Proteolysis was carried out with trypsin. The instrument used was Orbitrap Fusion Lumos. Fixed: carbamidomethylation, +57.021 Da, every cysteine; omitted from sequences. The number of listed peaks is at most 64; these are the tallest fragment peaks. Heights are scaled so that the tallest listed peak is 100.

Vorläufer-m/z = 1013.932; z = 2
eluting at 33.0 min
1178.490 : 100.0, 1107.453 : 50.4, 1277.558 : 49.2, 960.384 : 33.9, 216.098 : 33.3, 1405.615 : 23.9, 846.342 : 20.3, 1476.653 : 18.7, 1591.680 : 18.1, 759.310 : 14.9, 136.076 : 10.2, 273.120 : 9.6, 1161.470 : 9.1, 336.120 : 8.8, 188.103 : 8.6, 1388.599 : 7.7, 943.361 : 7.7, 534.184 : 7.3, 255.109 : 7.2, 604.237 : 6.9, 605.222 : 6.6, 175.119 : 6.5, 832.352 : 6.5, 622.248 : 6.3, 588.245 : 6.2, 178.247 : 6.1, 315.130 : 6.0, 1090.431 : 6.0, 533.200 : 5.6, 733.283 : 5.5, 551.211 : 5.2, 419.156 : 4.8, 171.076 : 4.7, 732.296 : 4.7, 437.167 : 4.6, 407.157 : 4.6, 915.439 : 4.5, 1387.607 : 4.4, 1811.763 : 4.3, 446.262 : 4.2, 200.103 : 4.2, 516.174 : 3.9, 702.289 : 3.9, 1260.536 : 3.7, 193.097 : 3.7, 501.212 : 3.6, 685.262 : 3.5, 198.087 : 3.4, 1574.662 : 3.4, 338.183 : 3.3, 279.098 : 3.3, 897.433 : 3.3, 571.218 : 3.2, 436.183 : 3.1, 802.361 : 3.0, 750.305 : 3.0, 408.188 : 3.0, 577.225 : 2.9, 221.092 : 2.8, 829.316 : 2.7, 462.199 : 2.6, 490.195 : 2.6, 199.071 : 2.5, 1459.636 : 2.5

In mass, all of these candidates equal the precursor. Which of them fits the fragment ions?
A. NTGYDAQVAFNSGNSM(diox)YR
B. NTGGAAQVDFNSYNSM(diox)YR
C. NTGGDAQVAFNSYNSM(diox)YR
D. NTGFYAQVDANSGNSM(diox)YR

A, i.e. NTGYDAQVAFNSGNSM(diox)YR. Number of matched b and y ions: 21 for A, 8 for B, 8 for C and 11 for D.

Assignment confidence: strong
Fragment annotation:
| m/z | ion |
|---|---|
| 136.08 | Y immonium |
| 175.12 | y1 |
| 188.10 | a2 |
| 193.10 | GY-28 internal |
| 198.09 | b2-18 |
| 199.07 | b2-17 |
| 200.10 | AQ internal |
| 216.10 | b2 |
| 221.09 | GY internal |
| 255.11 | b3-18 |
| 273.12 | b3 |
| 279.10 | YD internal |
| 315.13 | DAQ internal |
| 336.12 | GYD internal |
| 338.18 | y2 |
| 407.16 | GYDA internal |
| 408.19 | a4 |
| 419.16 | b4-17 |
| 436.18 | b4 |
| 437.17 | TGYD internal |
| 501.21 | y3 |
| 533.20 | b5-18 |
| 534.18 | b5-17 |
| 551.21 | b5 |
| 571.22 | y4-17 |
| 588.25 | y4 |
| 604.24 | b6-18 |
| 605.22 | b6-17 |
| 622.25 | b6 |
| 685.26 | y5-17 |
| 702.29 | y5 |
| 732.30 | b7-18 |
| 733.28 | b7-17 |
| 750.31 | b7 |
| 759.31 | y6 |
| 829.32 | y7-17 |
| 832.35 | b8-17 |
| 846.34 | y7 |
| 943.36 | y8-17 |
| 960.38 | y8 |
| 1090.43 | y9-17 |
| 1107.45 | y9 |
| 1161.47 | y10-17 |
| 1178.49 | y10 |
| 1260.54 | y11-17 |
| 1277.56 | y11 |
| 1387.61 | y12-18 |
| 1388.60 | y12-17 |
| 1405.62 | y12 |
| 1459.64 | y13-17 |
| 1476.65 | y13 |
| 1574.66 | y14-17 |
| 1591.68 | y14 |
| 1811.76 | y16 |